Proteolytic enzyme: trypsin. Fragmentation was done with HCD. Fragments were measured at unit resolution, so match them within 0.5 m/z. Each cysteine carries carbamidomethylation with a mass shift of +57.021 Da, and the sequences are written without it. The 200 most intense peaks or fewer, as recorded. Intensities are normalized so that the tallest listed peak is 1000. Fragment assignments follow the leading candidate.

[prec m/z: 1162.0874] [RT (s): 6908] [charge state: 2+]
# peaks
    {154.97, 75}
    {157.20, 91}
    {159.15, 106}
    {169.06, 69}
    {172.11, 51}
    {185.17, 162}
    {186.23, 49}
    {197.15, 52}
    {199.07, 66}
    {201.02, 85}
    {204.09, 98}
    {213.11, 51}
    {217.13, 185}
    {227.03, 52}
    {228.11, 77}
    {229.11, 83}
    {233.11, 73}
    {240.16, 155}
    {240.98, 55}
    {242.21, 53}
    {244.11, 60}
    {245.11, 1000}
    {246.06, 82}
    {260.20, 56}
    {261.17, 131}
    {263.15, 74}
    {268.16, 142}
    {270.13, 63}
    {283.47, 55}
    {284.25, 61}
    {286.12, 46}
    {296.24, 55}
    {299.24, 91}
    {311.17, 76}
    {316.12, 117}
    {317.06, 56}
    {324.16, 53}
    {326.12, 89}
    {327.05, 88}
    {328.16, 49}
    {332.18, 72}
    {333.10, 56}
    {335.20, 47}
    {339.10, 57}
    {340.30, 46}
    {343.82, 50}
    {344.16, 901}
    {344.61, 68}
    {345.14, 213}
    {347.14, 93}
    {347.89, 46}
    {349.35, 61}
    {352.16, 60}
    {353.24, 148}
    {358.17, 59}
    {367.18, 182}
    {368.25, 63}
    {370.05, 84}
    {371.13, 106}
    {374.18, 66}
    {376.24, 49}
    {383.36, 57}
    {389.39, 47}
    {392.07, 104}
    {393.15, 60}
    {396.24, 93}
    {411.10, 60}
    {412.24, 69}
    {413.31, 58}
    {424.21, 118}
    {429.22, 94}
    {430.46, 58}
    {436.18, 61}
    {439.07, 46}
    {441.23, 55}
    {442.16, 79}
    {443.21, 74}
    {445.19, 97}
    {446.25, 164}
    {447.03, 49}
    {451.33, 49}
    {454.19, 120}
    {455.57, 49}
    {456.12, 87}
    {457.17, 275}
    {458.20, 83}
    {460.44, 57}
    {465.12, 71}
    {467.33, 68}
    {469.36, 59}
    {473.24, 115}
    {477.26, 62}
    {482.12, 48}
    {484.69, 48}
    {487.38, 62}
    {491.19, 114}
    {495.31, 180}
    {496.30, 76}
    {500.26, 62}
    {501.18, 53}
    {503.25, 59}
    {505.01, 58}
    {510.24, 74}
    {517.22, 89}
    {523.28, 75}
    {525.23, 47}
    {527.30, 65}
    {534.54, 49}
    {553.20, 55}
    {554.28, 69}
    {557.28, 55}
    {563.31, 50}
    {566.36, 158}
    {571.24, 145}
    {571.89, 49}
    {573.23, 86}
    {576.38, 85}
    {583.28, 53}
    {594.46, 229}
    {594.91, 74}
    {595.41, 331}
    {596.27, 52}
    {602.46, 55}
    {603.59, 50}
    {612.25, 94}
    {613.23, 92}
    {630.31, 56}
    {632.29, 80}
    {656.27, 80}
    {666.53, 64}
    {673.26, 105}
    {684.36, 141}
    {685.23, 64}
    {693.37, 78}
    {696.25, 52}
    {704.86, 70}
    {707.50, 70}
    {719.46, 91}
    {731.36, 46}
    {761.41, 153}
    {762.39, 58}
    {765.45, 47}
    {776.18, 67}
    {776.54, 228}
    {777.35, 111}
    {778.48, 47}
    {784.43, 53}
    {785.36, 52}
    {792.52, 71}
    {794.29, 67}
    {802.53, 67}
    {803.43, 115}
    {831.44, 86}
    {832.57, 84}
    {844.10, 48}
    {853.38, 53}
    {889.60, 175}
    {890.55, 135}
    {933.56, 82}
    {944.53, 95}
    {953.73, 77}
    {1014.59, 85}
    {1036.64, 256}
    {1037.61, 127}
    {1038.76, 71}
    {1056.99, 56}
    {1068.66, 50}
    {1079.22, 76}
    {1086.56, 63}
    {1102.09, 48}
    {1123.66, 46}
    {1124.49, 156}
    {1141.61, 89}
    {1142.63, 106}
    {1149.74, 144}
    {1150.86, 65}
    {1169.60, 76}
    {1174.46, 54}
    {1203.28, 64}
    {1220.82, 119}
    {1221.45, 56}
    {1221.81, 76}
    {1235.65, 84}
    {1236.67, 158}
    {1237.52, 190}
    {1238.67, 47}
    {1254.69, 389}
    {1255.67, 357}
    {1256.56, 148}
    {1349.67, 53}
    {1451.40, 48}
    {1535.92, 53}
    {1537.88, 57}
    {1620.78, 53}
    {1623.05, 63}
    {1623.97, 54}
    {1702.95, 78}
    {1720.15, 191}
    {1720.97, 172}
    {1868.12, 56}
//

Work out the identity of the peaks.
| m/z | ion |
|---|---|
| 260.20 | y2+ |
| 446.25 | y3+ |
| 503.25 | y4+ |
| 632.29 | y5+ |
| 719.46 | y6+ |
| 776.54 | y7+ |
| 889.60 | y8+ |
| 1036.64 | y9+ |
| 1149.74 | y10+ |
| 1220.82 | y11+ |
| 1349.67 | y12+ |
| 1535.92 | y13+ |
| 1720.15 | y15+ |
| 245.11 | b2+ |
| 344.16 | b3+ |
| 457.17 | b4+ |
| 1174.46 | b10+ |
| 227.03 | b2-H2O+ |
| 326.12 | b3-H2O+ |
| 217.13 | a2+ |
| 316.12 | a3+ |
| 576.38 | a5+ |
| 429.22 | a4+ or y3-NH3+ |
| 159.15 | imm. W |
| 458.20 | b4+ isotope |
| 777.35 | y7+ isotope |
| 1037.61 | y9+ isotope |
| 1150.86 | y10+ isotope |
| 1720.97 | y15+ isotope |

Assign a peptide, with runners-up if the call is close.
DEVLFPSWEALFLGSEGWLK
Est. probability: 99%

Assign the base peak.
The ion b2+ gives the peak at m/z 245.11; it corresponds to the first 2 residues (DE), charge 1+.

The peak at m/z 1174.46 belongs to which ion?
It is b10+ at m/z 1174.46: the first 10 residues (DEVLFPSWEA), charge 1+.

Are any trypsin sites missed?
Missed cleavages: none.